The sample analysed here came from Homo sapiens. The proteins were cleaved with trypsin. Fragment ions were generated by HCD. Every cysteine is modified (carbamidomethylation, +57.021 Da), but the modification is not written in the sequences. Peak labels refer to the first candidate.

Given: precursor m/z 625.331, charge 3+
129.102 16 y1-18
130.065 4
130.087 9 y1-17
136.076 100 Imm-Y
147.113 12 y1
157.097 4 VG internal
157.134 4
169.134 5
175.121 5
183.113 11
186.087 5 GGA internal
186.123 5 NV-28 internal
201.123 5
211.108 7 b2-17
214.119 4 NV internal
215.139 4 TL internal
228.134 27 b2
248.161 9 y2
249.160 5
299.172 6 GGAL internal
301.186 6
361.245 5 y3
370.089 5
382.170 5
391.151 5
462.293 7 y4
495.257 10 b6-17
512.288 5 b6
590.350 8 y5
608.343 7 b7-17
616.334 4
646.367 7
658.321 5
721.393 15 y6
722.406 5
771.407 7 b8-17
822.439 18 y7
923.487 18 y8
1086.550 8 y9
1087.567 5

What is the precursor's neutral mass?
Result 1872.971 Da; calc: (m/z − 1.00728) × 3.

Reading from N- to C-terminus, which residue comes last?
K = lysine.

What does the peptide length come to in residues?
Length: 17 residues.

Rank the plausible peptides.
LNVGGALYYTTMQTLTK
ID confidence: very strong, 99%

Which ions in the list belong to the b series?
b2 and b6.

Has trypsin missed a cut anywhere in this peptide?
Missed sites: 0.